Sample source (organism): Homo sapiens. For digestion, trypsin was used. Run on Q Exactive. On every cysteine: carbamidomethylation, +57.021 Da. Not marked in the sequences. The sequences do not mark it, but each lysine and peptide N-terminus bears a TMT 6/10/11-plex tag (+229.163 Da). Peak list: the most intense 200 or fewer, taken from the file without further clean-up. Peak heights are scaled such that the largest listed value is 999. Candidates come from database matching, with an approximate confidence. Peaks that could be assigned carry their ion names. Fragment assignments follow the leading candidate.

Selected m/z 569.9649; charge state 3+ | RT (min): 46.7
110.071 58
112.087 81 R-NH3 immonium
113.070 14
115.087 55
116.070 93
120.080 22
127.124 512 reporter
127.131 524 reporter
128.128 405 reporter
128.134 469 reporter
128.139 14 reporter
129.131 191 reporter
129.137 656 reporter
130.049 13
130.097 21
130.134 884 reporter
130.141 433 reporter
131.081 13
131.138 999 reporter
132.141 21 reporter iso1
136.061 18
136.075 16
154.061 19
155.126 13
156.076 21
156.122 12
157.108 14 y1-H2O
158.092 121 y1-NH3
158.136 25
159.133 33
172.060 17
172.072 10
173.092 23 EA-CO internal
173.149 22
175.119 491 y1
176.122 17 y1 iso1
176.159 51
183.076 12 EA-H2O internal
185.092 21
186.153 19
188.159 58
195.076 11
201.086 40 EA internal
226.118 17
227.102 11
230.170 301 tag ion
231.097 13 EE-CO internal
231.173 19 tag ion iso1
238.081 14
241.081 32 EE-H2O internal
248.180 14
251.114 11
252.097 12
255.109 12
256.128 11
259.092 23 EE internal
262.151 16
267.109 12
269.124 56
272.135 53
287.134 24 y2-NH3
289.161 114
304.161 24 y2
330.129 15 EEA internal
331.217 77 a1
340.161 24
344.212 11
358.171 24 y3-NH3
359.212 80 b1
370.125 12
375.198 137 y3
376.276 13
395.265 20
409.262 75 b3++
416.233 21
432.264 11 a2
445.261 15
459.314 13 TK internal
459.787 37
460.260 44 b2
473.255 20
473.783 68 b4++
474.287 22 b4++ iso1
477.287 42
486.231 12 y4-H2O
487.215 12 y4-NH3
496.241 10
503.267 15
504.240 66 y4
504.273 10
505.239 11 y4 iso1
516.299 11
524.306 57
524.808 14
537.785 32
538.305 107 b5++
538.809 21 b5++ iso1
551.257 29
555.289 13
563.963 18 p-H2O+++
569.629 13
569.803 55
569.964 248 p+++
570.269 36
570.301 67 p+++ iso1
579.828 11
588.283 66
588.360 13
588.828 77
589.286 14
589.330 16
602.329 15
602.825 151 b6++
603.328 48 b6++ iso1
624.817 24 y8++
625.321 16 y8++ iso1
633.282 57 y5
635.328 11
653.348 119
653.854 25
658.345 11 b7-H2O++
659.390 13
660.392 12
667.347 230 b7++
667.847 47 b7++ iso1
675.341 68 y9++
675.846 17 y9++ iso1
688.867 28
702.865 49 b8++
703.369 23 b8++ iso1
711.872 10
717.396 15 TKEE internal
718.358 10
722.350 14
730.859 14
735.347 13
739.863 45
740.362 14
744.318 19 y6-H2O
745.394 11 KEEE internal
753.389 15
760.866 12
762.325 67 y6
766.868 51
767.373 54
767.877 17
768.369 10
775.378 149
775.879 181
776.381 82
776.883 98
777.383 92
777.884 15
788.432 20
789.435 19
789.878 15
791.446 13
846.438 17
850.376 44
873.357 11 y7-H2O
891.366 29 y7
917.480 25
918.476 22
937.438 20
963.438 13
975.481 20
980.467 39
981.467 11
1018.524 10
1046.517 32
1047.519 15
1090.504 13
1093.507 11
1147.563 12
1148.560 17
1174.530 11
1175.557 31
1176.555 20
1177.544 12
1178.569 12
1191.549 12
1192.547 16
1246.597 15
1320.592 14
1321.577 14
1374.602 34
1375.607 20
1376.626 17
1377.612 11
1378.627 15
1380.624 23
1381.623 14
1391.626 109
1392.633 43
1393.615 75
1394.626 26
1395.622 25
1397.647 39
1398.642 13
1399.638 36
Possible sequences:
* ETKEEEEAER (99%)
Modifications: only the fixed ones
Monoisotopic mass: 1706.8729 Da
Precursor error: +0.0 ppm
Matched intensity: 68%
Source protein: E3 ubiquitin-protein ligase UBR5 (UBR5, O95071)
Observed mass: 1706.873 Da